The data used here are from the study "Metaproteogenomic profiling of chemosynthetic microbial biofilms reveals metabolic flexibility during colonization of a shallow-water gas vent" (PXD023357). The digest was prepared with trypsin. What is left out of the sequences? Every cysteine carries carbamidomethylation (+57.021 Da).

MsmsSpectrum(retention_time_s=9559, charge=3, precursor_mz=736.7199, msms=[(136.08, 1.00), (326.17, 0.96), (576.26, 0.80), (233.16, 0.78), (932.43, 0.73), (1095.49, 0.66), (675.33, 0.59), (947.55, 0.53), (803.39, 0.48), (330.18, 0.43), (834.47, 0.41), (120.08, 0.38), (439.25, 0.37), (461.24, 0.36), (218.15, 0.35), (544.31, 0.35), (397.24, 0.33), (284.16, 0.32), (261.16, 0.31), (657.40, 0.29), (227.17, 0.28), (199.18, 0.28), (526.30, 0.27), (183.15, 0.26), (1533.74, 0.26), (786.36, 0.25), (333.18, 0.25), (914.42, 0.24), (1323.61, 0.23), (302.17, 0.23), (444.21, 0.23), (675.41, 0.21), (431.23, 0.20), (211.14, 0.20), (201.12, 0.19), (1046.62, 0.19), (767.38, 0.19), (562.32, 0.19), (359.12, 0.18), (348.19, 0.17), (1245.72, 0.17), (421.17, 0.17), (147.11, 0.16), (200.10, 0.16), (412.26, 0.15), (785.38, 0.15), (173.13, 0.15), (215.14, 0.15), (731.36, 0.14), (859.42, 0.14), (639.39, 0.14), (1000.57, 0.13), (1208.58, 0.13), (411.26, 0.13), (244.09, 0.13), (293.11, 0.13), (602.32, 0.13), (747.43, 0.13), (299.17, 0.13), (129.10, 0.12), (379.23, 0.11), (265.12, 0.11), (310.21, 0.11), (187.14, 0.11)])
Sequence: IFSITLPLDLYEQVDQDAK, probability 99%
Chemical formula: C101H158N22O33; Share of listed intensity explained: 78%; Bonds covered: 15 of 18; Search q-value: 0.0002; Precursor neutral mass: 2207.138 Da
Annotated peaks:
Imm-Y	136.08
internal-PLD	326.17
y5	576.26
a2	233.16
y8	932.43
y9	1095.49
y6	675.33
y7	803.39
b3-18	330.18
Imm-F	120.08
internal-LPLD	439.25
y4	461.24
y2	218.15
b5-18	544.31
internal-SIT-18	284.16
b2	261.16
b6-18	657.40
internal-LP-28	183.15
y13	1533.74
y7-17	786.36
y3	333.18
y8-18	914.42
y11	1323.61
internal-SIT	302.17
y4-17	444.21
b6	675.41
internal-LP	211.14
y2-17	201.12
y13^2	767.38
b5	562.32
internal-DQD	359.12
b3	348.19
internal-YEQ	421.17
y1	147.11
y7-18	785.38
internal-IT	215.14
internal-PLDLYE	731.36
b9	1000.57
y10	1208.58
internal-DQ	244.09
internal-YE	293.11
internal-PLDLY	602.32
y1-18	129.10
internal-YE-28	265.12
internal-IT-28	187.14